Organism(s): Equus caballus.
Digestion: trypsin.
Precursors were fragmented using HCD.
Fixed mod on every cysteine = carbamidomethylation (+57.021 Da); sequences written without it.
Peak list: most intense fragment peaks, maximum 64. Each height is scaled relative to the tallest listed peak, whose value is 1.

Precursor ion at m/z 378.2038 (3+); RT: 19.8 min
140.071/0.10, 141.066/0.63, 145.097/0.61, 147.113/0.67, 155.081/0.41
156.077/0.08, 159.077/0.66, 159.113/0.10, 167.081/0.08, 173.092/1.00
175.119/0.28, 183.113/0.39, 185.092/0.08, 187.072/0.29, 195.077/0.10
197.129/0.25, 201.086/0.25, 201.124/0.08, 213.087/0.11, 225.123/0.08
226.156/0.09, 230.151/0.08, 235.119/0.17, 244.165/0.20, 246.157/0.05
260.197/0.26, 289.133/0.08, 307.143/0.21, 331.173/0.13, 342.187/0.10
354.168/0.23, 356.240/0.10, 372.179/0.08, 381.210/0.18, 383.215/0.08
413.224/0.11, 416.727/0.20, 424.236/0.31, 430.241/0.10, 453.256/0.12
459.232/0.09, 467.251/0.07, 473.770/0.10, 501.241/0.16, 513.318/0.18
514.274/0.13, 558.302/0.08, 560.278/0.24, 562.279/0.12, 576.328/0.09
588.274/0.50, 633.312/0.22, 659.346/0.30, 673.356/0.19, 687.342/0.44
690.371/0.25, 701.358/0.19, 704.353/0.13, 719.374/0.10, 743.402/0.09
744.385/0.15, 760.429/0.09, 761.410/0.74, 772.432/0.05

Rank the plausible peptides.
GEVSSRQELK (confidence 98%)

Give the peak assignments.
147.113 [y1] | 260.197 [y2] | 760.429 [y6] | 424.236 [y7^2] | 473.770 [y8^2] | 187.072 [b2] | 743.402 [y6-17] | 159.077 [a2]

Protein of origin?
Elongation factor 2 (EEF2, A0A3Q2IB08), residues 620 to 629.